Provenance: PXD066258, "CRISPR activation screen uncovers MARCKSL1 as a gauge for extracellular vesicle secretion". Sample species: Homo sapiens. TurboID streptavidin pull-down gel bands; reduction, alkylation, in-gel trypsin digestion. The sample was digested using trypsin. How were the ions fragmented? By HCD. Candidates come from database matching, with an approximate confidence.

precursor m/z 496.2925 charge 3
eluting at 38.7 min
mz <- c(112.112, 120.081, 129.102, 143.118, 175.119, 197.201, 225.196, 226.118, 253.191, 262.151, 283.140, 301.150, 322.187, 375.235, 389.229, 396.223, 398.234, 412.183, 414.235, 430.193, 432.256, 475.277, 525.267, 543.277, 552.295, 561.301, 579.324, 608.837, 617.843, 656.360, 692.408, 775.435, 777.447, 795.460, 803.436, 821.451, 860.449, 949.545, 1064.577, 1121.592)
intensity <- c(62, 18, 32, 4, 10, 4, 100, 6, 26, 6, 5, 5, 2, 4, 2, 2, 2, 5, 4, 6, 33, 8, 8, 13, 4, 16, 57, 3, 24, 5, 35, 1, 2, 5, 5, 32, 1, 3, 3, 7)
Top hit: (+26)-LIIGDKEIFGISR - 0.85 or other - 0.15
Theoretical neutral mass: 1485.8555 Da | Mass error: +0.1 ppm | Bond coverage: 11 of 12 | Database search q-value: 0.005 | Order not shown by the fragments: L1-I2
Explained peaks: 225.196 a2 | 112.112 a1 | 579.324 y5 | 692.408 y6 | 432.256 y4 | 821.451 y7 | 253.191 b2 | 617.843 y11 2+ | 120.081 imm. F | 561.301 y10 2+ | 175.119 y1 | 475.277 y8 2+ | 1121.592 y10 | 430.193 int. GDKE | 262.151 y2 | 795.460 b7 | 301.150 int. GDK | 803.436 y7-H2O | 375.235 y3 | 414.235 int. IGDK | 552.295 y10-H2O 2+ | 949.545 y8 | 608.837 y11-H2O 2+ | 1064.577 y9 | 389.229 b7-H2O 2+ | 777.447 b7-H2O | 398.234 b7 2+